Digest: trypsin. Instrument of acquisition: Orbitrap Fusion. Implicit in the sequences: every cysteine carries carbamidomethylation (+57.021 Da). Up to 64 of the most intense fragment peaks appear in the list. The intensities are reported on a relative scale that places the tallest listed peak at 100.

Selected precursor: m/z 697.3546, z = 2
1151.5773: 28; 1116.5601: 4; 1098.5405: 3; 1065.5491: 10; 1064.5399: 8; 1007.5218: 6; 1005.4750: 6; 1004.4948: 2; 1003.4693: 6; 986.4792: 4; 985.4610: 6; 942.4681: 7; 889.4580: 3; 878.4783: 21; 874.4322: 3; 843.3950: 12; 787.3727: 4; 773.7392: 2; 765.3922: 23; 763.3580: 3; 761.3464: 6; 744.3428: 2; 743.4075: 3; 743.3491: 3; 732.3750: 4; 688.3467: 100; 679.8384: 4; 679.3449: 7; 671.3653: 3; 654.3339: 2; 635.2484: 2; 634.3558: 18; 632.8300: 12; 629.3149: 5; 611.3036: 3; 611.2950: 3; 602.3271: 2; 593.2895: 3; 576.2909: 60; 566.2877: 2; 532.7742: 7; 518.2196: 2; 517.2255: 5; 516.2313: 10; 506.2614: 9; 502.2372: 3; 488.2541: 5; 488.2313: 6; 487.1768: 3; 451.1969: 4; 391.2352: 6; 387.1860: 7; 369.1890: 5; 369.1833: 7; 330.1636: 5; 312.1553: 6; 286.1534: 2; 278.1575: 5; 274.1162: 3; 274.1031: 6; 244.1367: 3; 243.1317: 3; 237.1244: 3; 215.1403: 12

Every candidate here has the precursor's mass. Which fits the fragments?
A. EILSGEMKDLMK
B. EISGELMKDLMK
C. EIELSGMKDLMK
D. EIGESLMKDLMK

B
b and y ions that find a matching peak: 13 for A, 19 for B, 13 for C and 15 for D.

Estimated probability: 0.99
Peak annotations:
688.3467 p-H2O^2
576.2909 y10^2
1151.5773 y10
765.3922 y6
878.4783 y7
634.3558 y5
632.8300 y11^2
215.1403 a2
1065.5491 y9 isotope
516.2313 b5
506.2614 y4
1064.5399 y9
387.1860 b4
532.7742 y9^2
1003.4693 b9
1007.5218 y8
391.2352 y3
488.2313 a5
312.1553 b3-H2O
985.4610 b9-H2O
274.1031 internal SGE
488.2541 y4-H2O
330.1636 b3
629.3149 b6
1116.5601 b10
611.3036 b6-H2O
243.1317 b2
502.2372 b9^2
1098.5405 b10-H2O
Likely interfering peptide: TYWVGGYDYIR, charge 2, m/z 696.83; its peaks: b3 451.1969, y4 566.2877, y7 843.3950, y8 942.4681